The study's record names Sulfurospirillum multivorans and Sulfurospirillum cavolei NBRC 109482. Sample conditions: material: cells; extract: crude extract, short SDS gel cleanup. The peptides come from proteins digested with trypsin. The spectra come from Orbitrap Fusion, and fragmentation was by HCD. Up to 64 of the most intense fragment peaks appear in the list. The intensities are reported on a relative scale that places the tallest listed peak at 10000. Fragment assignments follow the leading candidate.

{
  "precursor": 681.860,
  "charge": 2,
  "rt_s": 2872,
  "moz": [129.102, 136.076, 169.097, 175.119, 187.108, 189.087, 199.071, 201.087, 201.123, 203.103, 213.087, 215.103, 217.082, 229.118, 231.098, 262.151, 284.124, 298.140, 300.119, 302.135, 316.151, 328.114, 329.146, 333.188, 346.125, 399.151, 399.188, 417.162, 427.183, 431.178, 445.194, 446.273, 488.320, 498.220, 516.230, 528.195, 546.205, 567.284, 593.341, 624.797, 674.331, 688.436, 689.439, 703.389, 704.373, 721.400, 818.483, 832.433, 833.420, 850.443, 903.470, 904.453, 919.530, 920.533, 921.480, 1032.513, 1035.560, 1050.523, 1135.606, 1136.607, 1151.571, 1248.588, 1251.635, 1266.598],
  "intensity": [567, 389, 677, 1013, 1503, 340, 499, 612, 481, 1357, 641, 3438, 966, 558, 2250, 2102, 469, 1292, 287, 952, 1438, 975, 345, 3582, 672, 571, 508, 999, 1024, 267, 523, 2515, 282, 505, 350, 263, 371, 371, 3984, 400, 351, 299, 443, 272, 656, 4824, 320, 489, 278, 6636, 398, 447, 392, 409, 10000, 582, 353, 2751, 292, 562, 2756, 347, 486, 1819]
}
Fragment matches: 175.12 [y1]; 201.12 [a2]; 229.12 [b2]; 262.15 [y2]; 427.18 [b4-H2O]; 445.19 [b4]; 488.32 [y4]; 688.44 [y6]
Putative peptide: IDTDTESIIISR (probable, 90%)
PTMs: none | Chemical formula: C57H99N15O23 | Theoretical neutral mass: 1361.7038 Da | Source protein: SSU ribosomal protein S1p (SMUL_0798, A0AA86AJX6) | Observed mass: 1361.705 Da | Residues the ladder does not order: I1-D2, T3-D4, T5-E6, S7-I8